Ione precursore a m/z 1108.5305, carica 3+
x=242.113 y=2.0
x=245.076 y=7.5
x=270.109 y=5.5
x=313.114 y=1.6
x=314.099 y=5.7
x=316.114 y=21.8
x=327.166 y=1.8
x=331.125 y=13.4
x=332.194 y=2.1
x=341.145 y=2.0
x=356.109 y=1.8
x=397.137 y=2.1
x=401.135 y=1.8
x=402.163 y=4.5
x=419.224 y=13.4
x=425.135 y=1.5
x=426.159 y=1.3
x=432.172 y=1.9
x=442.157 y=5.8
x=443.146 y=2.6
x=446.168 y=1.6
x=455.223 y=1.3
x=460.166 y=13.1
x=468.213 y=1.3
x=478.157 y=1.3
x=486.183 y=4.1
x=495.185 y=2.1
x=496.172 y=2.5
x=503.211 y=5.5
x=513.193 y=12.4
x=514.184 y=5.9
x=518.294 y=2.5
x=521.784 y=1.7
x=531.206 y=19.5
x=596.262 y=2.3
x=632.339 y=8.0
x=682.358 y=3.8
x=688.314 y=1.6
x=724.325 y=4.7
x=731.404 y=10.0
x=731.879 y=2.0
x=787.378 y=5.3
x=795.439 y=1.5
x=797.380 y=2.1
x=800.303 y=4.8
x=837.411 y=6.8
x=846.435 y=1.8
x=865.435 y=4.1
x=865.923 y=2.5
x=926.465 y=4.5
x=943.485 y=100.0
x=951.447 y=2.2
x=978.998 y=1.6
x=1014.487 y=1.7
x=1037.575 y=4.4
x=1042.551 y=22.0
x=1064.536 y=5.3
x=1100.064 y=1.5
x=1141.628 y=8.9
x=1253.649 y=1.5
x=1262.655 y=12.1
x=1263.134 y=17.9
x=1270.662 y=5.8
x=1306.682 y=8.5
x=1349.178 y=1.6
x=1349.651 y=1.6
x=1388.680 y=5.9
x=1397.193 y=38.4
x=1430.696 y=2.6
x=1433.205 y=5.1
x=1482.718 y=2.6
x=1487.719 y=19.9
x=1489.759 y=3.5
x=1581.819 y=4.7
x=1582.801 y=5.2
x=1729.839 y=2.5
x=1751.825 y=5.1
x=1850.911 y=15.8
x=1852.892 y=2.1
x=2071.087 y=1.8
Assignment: SQDEAPGDPTQQLNLK[GG]GC[Carbamidomethyl]EVVPDVNVSGQK (confidence 99%)
PTMs: a diglycine remnant of ubiquitin on K16 and carbamidomethylation on C18
Precursor error: -1.2 ppm
Cleavages seen: 18 of 29
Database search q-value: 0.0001
Source protein: Fermitin family homolog 3 (Fermt3, Q8K1B8)
Protein's organism: Mus musculus
Observed mass: 3322.570 Da
Residues whose order the peaks leave open: S1-D3, P6-D8, P9-L13, N14-L15, G28-K30
Peak annotations: 245.076 internal DE, 270.109 internal PGD, 313.114 b(3)-H2O, 314.099 b(3)-NH3, 316.114 internal DEA, 327.166 internal PTQ, 331.125 b(3), 332.194 y(3), 341.145 internal APGD, 419.224 y(4), 432.172 a(4), 442.157 b(4)-H2O, 443.146 b(4)-NH3, 446.168 internal GC[Carbamidomethyl]EV, 455.223 internal PTQQ, 460.166 b(4), 468.213 internal PGDPT, 503.211 a(5), 513.193 b(5)-H2O, 514.184 b(5)-NH3, 518.294 y(5), 521.784 y(10)++, 531.206 b(5), 632.339 y(6), 731.404 y(7), 800.303 b(8), 846.435 y(8), 865.435 y(15)++, 926.465 y(9)-NH3, 943.485 y(9), 978.998 y(17)++, 1042.551 y(10), 1141.628 y(11), 1253.649 y(12)-NH3, 1262.655 y(22)++, 1270.662 y(12), 1388.680 y(25)-NH3++, 1397.193 y(25)++, 1430.696 y(13), 1487.719 y(14), 1729.839 y(15)

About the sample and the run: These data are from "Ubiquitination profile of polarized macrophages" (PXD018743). The sample material stems from Mus musculus. Conditions of this sample: material: macrophages; treatment: vehicle (PBS); extract: K-ε-GG ubiquitin remnant peptide enrichment. The protease used was trypsin. The measurements used Q Exactive as the mass spectrometer and HCD for fragmentation.